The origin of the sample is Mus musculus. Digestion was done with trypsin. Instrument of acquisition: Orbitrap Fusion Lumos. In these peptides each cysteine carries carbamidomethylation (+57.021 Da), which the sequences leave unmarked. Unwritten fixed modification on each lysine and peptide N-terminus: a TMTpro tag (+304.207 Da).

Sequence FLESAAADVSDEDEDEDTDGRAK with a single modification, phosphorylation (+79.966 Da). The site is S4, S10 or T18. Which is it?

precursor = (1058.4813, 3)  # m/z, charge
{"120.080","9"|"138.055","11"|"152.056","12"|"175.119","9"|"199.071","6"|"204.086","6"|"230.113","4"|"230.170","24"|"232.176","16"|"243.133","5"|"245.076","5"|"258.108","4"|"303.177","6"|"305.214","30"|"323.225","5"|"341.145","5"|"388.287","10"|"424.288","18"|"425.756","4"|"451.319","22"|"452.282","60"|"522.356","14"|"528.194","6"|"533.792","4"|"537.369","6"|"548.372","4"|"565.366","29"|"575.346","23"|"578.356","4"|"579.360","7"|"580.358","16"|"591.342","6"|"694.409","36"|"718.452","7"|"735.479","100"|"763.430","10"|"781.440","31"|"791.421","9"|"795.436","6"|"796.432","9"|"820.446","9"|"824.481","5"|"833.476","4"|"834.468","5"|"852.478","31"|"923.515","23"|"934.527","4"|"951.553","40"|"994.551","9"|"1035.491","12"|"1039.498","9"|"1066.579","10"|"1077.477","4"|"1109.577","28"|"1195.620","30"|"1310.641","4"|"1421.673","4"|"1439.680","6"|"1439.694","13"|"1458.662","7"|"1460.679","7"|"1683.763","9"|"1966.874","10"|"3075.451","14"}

The location is S10: FLESAAADVS[+79.9663]DEDEDEDTDGRAK. Take b4 at 781.440, b5 at 852.478 and b8 at 1109.577: this evidence fits S10 and not S4. Putting the modification on S10 matches y6 at 951.553, y8 at 1195.620 and y10 at 1439.694; putting it on T18 does not.

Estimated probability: 99%
Labelled peaks: imm F = 120.080, int(SAA) = 230.113, int(LE) = 243.133, int(DE) = 245.076, int(AAD) = 258.108, intact tag = 305.214, a1 = 424.288, y5++ = 425.756, y1 = 451.319, b1 = 452.282, y2 = 522.356, y7++ = 533.792, a2 = 537.369, b2 = 565.366, b3 = 694.409, y4-NH3 = 718.452, y4 = 735.479, b4-H2O = 763.430, b4 = 781.440, a5 = 824.481, y5-NH3 = 833.476, b5-H2O = 834.468, b5 = 852.478, b6 = 923.515, y6-NH3 = 934.527, y6 = 951.553, b7 = 994.551, y7 = 1066.579, b8 = 1109.577, y8 = 1195.620, y9 = 1310.641, y10-H2O = 1421.673, y10 = 1439.694, y12 = 1683.763, y15-H3PO4 = 1966.874